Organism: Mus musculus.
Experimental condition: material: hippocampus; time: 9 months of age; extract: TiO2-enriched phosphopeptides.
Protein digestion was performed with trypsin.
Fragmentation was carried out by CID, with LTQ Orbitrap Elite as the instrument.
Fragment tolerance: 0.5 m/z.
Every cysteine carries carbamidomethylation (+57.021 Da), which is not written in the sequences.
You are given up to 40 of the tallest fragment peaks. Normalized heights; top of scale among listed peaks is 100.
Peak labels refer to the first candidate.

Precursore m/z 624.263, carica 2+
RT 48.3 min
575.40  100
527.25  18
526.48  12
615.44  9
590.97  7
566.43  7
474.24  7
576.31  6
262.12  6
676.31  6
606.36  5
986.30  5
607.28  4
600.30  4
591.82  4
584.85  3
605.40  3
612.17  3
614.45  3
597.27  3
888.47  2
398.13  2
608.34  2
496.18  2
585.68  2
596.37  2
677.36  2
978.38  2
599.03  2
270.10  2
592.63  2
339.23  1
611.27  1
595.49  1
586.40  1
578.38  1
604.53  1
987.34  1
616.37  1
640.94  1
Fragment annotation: 575.40 -> prec-H3PO4²⁺; 615.44 -> prec-H2O²⁺; 474.24 -> y4; 262.12 -> y2; 676.31 -> b6-H3PO4; 986.30 -> b8; 600.30 -> y6-H3PO4; 888.47 -> b8-H3PO4; 677.36 -> b6-H3PO4 isotope; 339.23 -> b3-H3PO4; 987.34 -> b8 isotope
Call: RLS[Phospho]LGS[Phospho]PDSR
Confidence: secure
Mods: phosphorylation on S3 and phosphorylation on S6
Theoretical neutral mass: 1246.5108 Da
Cleavages seen: 2 of 9
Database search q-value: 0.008
Species: Mus musculus
Order not shown by the fragments: R1-S6, P7-D8, S9-R10